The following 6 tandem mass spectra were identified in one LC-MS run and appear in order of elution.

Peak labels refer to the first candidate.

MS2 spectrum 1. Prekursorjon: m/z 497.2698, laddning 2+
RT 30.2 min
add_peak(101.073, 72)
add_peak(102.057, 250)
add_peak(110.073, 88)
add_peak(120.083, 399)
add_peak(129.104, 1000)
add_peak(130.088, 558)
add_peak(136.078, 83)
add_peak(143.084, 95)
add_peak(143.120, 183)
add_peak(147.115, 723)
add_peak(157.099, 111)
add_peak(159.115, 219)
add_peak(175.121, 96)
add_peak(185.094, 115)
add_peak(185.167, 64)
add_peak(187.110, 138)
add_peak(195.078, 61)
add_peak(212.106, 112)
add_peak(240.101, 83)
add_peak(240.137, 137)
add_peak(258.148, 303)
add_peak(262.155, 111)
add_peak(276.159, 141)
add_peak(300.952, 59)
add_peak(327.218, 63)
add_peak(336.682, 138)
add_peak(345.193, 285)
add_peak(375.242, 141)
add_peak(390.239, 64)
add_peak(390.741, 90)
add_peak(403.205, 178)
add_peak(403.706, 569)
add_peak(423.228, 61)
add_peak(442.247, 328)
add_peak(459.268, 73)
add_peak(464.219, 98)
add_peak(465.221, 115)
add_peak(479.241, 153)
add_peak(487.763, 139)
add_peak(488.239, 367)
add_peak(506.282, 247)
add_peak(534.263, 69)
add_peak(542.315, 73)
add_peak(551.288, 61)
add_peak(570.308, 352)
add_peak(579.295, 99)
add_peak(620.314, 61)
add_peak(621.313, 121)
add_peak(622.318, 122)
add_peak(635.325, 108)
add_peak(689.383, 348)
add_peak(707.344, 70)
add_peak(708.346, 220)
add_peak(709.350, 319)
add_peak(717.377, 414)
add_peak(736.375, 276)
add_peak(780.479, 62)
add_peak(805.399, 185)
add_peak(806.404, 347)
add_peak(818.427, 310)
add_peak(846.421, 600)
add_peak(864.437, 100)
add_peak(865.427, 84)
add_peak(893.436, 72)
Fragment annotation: 129.104: y1-H2O | 147.115: y1 | 846.421: b7 | 403.706: y6-NH3^2 13C | 130.088: y1-NH3 | 717.377: b6 | 120.083: immonium F | 570.308: b5 | 689.383: a6 | 806.404: y6-NH3 13C | 442.247: b4 | 818.427: a7 | 258.148: y2-H2O | 102.057: immonium E | 805.399: y6-NH3 | 143.120: a2 | 403.205: y6-NH3^2 | 276.159: y2 | 487.763: parent-H2O^2 | 542.315: a5 | 101.073: immonium Q | 534.263: y4-NH3 | 327.218: b3 | 551.288: y4 | 423.228: y3
Proposed sequence: GLRDQFEK selected as M+1
Assignment confidence: 0.99
Share of listed intensity explained: 60% | Cleavages seen: 5 of 7 | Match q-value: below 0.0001

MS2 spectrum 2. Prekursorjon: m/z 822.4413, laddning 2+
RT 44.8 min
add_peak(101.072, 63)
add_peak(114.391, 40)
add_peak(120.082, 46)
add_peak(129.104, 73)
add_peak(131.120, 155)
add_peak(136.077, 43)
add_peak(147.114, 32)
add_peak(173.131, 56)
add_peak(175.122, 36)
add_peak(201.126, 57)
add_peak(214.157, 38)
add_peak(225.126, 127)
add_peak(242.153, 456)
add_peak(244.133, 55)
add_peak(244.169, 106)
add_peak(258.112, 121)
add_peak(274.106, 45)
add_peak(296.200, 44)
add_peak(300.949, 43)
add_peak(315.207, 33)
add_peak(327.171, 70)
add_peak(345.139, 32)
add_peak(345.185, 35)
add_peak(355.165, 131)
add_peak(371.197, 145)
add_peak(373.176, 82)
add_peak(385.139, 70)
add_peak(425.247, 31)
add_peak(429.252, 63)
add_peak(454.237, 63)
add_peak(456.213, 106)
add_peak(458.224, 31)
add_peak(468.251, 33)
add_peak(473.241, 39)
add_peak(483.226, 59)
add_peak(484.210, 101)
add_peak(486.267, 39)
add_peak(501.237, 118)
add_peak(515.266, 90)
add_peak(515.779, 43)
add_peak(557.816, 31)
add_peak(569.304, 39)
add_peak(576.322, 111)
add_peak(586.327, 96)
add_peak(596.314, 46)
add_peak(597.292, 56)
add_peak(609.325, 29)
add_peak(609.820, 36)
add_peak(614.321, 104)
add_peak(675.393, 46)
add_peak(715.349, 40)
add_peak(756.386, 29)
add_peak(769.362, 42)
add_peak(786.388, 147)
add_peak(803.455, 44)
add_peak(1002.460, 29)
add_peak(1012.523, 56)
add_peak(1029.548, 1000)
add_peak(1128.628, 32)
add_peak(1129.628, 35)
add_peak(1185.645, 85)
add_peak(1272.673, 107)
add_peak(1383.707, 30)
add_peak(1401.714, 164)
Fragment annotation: 1029.548: y9 | 242.153: b2 | 1401.714: y13 | 371.197: b3 | 355.165: internal-PEQ | 225.126: b2-NH3 | 258.112: internal-QE | 576.322: y5 | 1272.673: y12 | 244.169: y2 | 614.321: b6 | 586.327: a6 | 1185.645: y11 | 373.176: internal-ESGV | 129.104: y1-H2O | 454.237: internal-VPEQ | 101.072: immonium Q | 429.252: y4 | 597.292: b6-NH3 | 1012.523: y9-NH3 | 244.133: internal-SGV | 120.082: immonium F | 596.314: b6-H2O | 675.393: y6 | 274.106: internal-ESG | 803.455: y7 | 715.349: internal-PEQVFN | 214.157: a2 | 1129.628: y10 13C | 315.207: y3 | 1128.628: y10 | 147.114: y1 | 458.224: b4 | 1383.707: y13-H2O | 756.386: y14-H2O^2
Proposed sequence: IQESGVPEQVFNAPK selected as M+1
Assignment confidence: 0.99
Share of listed intensity explained: 69% | Cleavages seen: 12 of 14 | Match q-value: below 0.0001 | Protein match: Amino acid ABC transporter ATP-binding protein (KII88_01915, A0AB35FY04) | Location: 222-236

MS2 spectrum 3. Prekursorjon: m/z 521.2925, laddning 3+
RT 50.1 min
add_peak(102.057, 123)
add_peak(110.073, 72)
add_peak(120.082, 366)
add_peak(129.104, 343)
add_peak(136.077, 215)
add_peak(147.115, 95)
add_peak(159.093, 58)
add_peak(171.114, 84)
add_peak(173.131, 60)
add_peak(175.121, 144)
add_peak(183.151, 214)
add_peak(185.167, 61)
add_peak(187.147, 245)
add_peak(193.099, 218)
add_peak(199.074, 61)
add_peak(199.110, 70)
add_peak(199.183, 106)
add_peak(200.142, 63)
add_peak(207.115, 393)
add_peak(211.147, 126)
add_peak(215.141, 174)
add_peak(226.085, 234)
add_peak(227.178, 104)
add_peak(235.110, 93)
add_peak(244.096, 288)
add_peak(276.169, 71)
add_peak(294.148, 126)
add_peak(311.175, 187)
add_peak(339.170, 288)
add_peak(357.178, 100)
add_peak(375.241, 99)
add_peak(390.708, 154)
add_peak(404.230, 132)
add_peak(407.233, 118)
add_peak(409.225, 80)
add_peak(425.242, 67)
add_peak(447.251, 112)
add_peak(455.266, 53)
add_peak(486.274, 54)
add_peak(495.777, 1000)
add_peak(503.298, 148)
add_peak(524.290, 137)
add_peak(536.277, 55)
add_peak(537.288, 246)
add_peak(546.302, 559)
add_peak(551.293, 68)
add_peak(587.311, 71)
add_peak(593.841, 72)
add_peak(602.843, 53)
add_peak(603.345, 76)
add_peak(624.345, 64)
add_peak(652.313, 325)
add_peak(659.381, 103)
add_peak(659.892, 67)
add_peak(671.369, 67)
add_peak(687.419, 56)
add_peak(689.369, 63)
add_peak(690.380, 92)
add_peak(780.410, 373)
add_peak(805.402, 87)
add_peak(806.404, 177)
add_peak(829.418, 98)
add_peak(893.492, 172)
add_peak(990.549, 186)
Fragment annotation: 495.777: y8^2 | 546.302: y9^2 | 207.115: internal-FS-CO | 780.410: y6 | 120.082: immonium F | 652.313: y5 | 244.096: b2 | 339.170: b3-H2O | 537.288: y4 | 187.147: internal-LT-CO | 226.085: b2-H2O | 183.151: internal-PL-CO | 990.549: y8 | 215.141: internal-LT | 893.492: y7 | 390.708: y6^2 | 175.121: y1 | 211.147: internal-PL | 102.057: a1 | 447.251: y7^2 | 199.183: internal-LL-CO | 227.178: internal-LL | 659.381: y11^2 | 357.178: b3 | 235.110: internal-FS | 171.114: internal-TP-CO | 409.225: y3 | 603.345: y10^2 13C | 593.841: y10-H2O^2 | 199.110: internal-TP | 602.843: y10^2
Proposed sequence: ENLLTPLKDQFSR selected as M+1
Assignment confidence: 0.99
Share of listed intensity explained: 66% | Cleavages seen: 10 of 12 | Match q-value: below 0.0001

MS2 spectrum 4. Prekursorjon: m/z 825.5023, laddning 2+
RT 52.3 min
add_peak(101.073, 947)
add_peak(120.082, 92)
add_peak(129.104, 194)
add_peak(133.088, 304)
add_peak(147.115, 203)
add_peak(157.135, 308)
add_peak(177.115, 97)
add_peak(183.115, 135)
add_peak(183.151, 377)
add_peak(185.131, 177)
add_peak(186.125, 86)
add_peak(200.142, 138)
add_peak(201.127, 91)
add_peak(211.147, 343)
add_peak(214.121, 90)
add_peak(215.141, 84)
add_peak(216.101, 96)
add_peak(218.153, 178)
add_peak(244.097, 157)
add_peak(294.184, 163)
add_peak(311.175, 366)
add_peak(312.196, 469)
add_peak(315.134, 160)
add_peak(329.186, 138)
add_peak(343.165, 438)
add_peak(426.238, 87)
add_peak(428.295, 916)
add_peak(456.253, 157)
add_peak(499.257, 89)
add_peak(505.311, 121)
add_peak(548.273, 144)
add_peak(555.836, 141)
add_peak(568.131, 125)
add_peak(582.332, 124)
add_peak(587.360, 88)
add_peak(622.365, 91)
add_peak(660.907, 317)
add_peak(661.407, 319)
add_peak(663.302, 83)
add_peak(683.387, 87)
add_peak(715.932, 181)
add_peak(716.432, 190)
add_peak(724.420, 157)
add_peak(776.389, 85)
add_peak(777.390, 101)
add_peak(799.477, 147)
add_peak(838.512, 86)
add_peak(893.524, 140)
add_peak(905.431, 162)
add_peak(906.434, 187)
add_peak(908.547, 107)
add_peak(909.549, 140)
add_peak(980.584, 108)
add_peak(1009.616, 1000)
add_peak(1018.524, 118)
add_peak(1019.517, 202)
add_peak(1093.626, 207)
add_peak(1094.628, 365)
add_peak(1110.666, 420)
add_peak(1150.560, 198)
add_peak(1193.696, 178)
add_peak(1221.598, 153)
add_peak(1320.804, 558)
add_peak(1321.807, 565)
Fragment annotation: 1009.616: y10 | 101.073: immonium Q | 428.295: y4 | 1321.807: y13 13C | 1320.804: y13 | 312.196: internal-PIT | 1110.666: y11 | 311.175: b3-H2O | 661.407: y13^2 13C | 660.907: y13^2 | 147.115: y1 | 129.104: y1-H2O | 716.432: y14-H2O^2 13C | 715.932: y14-H2O^2 | 218.153: y2 | 294.184: internal-PIT-H2O | 799.477: y8 | 555.836: y11^2 | 200.142: y2-H2O | 329.186: b3 | 183.115: b2-H2O | 582.332: internal-PISNGI | 505.311: y10^2 | 201.127: b2 | 622.365: b6-H2O | 426.238: b4
Proposed sequence: LSQPITPISNGIPLAK selected as M+1
Assignment confidence: 0.99
Share of listed intensity explained: 57% | Cleavages seen: 9 of 15 | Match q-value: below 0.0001

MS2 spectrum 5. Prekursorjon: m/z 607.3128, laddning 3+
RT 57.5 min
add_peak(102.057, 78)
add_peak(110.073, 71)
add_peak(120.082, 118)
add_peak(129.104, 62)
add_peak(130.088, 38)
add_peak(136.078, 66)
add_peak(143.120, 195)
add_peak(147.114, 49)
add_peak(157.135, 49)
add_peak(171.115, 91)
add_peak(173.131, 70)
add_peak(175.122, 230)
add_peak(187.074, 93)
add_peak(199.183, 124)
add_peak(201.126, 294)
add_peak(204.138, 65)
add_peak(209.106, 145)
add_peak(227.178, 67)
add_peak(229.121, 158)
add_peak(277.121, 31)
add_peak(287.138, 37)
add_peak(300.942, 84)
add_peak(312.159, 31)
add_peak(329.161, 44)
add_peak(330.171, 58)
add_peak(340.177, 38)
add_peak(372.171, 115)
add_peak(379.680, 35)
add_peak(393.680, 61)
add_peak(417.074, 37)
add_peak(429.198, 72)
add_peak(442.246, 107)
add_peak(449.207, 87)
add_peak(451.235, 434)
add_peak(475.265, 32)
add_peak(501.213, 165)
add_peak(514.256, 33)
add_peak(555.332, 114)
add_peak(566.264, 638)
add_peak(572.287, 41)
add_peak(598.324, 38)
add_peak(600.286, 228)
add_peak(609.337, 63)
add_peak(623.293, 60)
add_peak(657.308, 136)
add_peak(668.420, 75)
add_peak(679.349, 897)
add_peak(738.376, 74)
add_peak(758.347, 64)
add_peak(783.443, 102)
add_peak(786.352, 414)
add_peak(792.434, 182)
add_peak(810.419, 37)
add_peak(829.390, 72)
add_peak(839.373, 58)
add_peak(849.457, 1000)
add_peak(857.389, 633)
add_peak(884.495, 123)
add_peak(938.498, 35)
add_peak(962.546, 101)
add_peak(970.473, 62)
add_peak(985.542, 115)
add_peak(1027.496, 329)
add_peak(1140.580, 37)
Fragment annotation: 849.457: y7 | 679.349: y5 | 566.264: y4 | 857.389: b8 | 451.235: y3 | 786.352: b7 | 1027.496: b10 | 201.126: internal-EV-CO | 175.122: y1 | 600.286: b5 | 143.120: internal-LG-CO | 792.434: y6 | 501.213: b4 | 229.121: internal-EV | 209.106: b2 | 657.308: b6 | 199.183: internal-IL-CO | 120.082: immonium F | 372.171: b3 | 962.546: y8 | 187.074: internal-GE | 171.115: internal-LG | 449.207: internal-YEVG | 102.057: immonium E | 829.390: a8 | 429.198: b8^2 | 110.073: immonium H | 227.178: internal-IL | 136.078: immonium Y | 970.473: b9 | 393.680: b7^2 | 839.373: b8-H2O | 329.161: b6^2 | 572.287: a5 | 340.177: y5^2 | 287.138: y2-NH3 | 1140.580: b11 | 514.256: b10^2 | 277.121: internal-FE
Proposed sequence: AHYEVGEALGILDFER selected as M+1
Assignment confidence: 0.99
Share of listed intensity explained: 83% | Cleavages seen: 13 of 15 | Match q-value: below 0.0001 | Protein match: Serine--tRNA ligase (serS, A0AB35FZY3) | Location: 148-163

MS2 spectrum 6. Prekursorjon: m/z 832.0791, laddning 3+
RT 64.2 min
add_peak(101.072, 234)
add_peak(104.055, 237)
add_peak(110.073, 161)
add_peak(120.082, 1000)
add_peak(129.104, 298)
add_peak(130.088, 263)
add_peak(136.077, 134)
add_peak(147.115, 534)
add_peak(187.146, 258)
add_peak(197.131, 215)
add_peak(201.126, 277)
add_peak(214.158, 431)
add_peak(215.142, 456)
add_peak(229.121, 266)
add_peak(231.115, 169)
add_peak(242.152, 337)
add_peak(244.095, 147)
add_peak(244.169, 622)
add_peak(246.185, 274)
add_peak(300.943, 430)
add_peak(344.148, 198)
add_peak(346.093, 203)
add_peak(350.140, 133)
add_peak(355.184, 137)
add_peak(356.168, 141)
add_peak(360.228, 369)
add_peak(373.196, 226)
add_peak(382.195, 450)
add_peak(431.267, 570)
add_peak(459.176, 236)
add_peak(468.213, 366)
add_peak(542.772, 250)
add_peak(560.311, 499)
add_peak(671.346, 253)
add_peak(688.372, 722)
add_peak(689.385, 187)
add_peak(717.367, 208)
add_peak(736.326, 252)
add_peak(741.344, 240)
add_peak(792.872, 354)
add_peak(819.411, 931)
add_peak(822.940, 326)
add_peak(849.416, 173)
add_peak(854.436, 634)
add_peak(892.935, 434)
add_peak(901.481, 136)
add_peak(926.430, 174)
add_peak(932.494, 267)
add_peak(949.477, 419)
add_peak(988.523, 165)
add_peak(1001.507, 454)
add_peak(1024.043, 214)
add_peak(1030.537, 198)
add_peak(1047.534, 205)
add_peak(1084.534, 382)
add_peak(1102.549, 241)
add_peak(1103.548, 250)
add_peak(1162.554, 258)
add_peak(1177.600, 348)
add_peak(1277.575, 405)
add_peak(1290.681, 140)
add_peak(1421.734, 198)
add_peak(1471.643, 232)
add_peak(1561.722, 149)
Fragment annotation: 120.082: immonium F | 819.411: y7 | 688.372: y6 | 854.436: b7 | 431.267: y4 | 147.115: y1 | 560.311: y5 | 215.142: internal-TL | 1001.507: b8 | 382.195: b3 | 1277.575: y11 | 1084.534: b9-H2O | 360.228: y3 | 129.104: y1-H2O | 201.126: internal-LD-CO | 246.185: y2 | 932.494: y8 | 229.121: internal-LD | 130.088: y1-NH3 | 187.146: internal-TL-CO | 1162.554: y10 | 671.346: y6-NH3 | 1103.548: b9 13C | 542.772: b9-H2O^2 | 1102.549: b9 | 741.344: b6 | 104.055: immonium M | 459.176: internal-LDDD | 101.072: immonium Q | 373.196: internal-LMQ | 197.131: internal-TL-H2O | 1047.534: y9 | 346.093: internal-DDD | 344.148: internal-LDD | 110.073: immonium H
Proposed sequence: MIHPDFIFTLDDDLMQEANVK selected as M+2
Assignment confidence: 0.99
Share of listed intensity explained: 63% | Cleavages seen: 16 of 20 | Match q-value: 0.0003 | Protein match: histidine kinase (KII88_01640, A0AB35FX45) | Location: 225-245

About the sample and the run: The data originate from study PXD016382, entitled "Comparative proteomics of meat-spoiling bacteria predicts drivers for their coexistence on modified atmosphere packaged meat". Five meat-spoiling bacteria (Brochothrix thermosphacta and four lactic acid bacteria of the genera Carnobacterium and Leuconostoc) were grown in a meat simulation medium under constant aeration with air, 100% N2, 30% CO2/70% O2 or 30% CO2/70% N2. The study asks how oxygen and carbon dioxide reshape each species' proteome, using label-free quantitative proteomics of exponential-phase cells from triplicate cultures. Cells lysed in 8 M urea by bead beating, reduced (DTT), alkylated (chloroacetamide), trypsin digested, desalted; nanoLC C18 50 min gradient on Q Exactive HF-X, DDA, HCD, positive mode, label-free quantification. Sample conditions: material: bacterial cells; medium: meat simulation medium; time: exponential growth phase. Protease for the digest: trypsin. Instrument used: Q Exactive HF-X. Fragmentation used: HCD.